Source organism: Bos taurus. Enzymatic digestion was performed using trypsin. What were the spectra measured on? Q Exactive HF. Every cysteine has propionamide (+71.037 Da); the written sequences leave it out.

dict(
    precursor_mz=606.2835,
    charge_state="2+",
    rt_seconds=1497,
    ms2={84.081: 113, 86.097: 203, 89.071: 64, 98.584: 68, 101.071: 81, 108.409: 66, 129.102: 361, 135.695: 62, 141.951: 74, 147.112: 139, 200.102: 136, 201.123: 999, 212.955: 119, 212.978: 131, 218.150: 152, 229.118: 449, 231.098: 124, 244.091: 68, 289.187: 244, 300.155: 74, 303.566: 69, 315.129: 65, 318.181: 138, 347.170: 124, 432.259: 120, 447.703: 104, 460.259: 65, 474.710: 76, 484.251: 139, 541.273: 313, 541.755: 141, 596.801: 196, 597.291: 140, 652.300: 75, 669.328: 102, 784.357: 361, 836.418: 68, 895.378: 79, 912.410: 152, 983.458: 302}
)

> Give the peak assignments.
231.098	y2 +PD
484.251	y4 +PR
541.273	y5 +G
669.328	y6 +Q
784.357	y7 +D
912.410	y8 +Q
983.458	y9 +A
229.118	b2 +DI
300.155	b3 +A
652.300	y6-17
447.703	y8-18(2+)
201.123	a2
200.102	AQ internal
244.091	QD internal
315.129	AQD internal
86.097	imm L/I
101.071	imm Q

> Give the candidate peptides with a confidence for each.
#1 DIAQDQGPRPD (very strong)

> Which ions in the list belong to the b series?
b2 and b3.